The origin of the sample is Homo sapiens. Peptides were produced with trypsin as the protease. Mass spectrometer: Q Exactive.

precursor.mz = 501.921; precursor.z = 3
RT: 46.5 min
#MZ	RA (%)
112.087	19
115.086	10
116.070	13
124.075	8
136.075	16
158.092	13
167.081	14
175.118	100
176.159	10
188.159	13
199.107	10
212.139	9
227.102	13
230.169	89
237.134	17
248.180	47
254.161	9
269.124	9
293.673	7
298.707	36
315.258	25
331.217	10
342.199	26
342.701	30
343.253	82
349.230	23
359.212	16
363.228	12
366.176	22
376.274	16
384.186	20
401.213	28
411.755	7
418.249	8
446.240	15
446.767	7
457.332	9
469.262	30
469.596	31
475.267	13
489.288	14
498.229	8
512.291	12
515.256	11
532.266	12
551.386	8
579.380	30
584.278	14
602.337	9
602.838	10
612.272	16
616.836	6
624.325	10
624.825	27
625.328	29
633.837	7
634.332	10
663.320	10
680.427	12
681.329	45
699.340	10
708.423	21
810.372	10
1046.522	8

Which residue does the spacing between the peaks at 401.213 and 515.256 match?
The match is asparagine (N): gap 114.043, residue mass 114.043.

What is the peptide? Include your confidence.
1) [TMT6plex]-LPREPS[Phospho]NPER (0.99)

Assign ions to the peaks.
175.118 = y_1 | 401.213 = y_3 | 515.256 = y_4 | 343.253 = b_1 | 298.707 = b_3++ | 363.228 = b_4++ | 411.755 = b_5++ | 158.092 = y_1-NH3 | 384.186 = y_3-NH3 | 498.229 = y_4-NH3 | 584.278 = y_5-H3PO4 | 681.329 = y_6-H3PO4 | 810.372 = y_7-H3PO4 | 532.266 = y_9-H3PO4++ | 579.380 = b_3-NH3 | 708.423 = b_4-NH3 | 315.258 = a_1 | 469.262 = p-H3PO4+++ | 199.107 = EP-CO internal | 227.102 = EP internal | 254.161 = PR internal | 112.087 = Imm-R-NH3 | 230.169 = cleaved tag | 469.596 = p-H3PO4+++ iso1